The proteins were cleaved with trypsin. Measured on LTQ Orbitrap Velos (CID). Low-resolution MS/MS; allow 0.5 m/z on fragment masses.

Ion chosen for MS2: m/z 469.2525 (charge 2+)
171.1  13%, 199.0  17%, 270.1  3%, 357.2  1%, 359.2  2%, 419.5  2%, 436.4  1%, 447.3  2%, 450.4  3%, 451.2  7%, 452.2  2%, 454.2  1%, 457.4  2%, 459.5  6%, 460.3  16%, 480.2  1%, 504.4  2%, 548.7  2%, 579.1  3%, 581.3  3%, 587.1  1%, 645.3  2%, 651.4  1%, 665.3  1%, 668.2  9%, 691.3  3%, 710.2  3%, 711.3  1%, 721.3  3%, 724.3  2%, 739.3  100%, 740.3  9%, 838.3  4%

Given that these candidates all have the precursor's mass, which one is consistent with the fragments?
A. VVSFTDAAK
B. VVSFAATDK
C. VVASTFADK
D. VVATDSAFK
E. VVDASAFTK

Pick C, VVASTFADK. b and y ion matches: 4 for A, 5 for B, 9 for C, 7 for D and 4 for E.

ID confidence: near certain, 99%
Matched peaks: 739.3 [y7], 199.0 [b2], 460.3 [prec-H2O²⁺], 171.1 [a2], 668.2 [y6], 740.3 [y7 M+1], 838.3 [y8], 581.3 [y5], 721.3 [y7-H2O], 270.1 [b3]